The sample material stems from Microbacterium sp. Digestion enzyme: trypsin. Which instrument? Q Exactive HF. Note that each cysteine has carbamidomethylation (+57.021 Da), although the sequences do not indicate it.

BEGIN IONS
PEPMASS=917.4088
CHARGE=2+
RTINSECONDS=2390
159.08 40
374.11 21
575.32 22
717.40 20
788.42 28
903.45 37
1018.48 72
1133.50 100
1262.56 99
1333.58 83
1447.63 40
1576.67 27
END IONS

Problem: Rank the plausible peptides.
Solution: SAVENAEDDDAAAEASLR
Confidence in the match: 99%
Other contenders: none

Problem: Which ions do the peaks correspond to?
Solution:
ion	m/z
b2	159.08
y5	575.32
y7	717.40
y8	788.42
y9	903.45
y10	1018.48
y11	1133.50
y12	1262.56
y13	1333.58
y14	1447.63
y15	1576.67

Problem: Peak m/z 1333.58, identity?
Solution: The peak at m/z 1333.58 comes from y13, that is, the last 13 residues (AEDDDAAAEASLR), charge 1+.